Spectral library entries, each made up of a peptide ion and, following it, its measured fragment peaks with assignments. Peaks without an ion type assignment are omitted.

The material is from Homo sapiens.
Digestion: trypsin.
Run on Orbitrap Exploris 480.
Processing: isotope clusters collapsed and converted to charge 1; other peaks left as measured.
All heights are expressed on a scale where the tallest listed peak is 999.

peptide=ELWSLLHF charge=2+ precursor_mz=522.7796
1) 110.071 256 (immonium H)
2) 120.081 118 (immonium F)
3) 159.092 999 (immonium W)
4) 166.087 53 (y1)
5) 215.139 637 (a2)
6) 223.156 41 (int LH-CO)
7) 225.124 84 (b2-H2O)
8) 243.134 91 (b2)
9) 251.150 193 (int LH)
10) 303.145 581 (y2)
11) 364.232 44 (int LLH)
12) 387.206 38 (int LWS)
13) 401.715 42 (y6++)
14) 411.201 97 (b3-H2O)
15) 416.230 156 (y3)
16) 451.267 127 (int SLLH)
17) 529.314 185 (y4)
18) 616.345 702 (y5)
19) 802.422 462 (y6)
How sure: 0.99